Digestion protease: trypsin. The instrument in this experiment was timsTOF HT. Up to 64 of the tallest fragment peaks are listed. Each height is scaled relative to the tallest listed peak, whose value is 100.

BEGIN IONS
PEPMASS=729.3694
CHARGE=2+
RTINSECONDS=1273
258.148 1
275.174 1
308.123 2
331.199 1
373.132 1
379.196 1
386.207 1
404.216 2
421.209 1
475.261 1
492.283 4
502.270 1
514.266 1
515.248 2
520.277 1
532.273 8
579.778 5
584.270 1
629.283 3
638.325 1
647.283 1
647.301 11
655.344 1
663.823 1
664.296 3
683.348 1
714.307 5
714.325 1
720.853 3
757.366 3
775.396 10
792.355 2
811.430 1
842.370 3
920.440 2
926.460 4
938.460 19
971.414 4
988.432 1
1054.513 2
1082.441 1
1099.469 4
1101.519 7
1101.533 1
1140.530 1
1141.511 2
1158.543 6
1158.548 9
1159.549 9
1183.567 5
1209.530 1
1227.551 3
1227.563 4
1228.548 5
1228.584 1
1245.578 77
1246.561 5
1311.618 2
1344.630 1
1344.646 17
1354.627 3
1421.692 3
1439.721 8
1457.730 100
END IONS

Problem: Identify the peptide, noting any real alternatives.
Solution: LVSGYYKDQEQK
Reliability: 99%

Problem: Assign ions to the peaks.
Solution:
258.15  y2-NH3
275.17  y2
308.12  int(SGY)
379.20  y6-H2O^2
386.21  y3-H2O
404.22  y3
492.28  a5
502.27  b5-H2O
514.27  y4-H2O
515.25  y4-NH3
520.28  b5
532.27  y4
579.78  y9^2
629.28  y5-H2O
647.30  y5
655.34  a6
663.82  y11-H2O^2
683.35  b6
720.85  precursor-NH3^2
775.40  y6
811.43  b7
920.44  y7-H2O
926.46  b8
938.46  y7
1054.51  b9
1101.52  y8
1140.53  y9-H2O
1141.51  y9-NH3
1158.54  y9
1159.55  y9 iso1
1183.57  b10
1227.56  y10-H2O
1228.55  y10-NH3
1245.58  y10
1311.62  b11
1344.65  y11
1457.73  precursor

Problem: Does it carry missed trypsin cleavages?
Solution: Yes: after K7 (1 in all).

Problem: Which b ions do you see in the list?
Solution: b5, b6, b7, b8, b9, b10 and b11.

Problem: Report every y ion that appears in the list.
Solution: y2, y3, y4, y5, y6, y7, y8, y9, y10 and y11.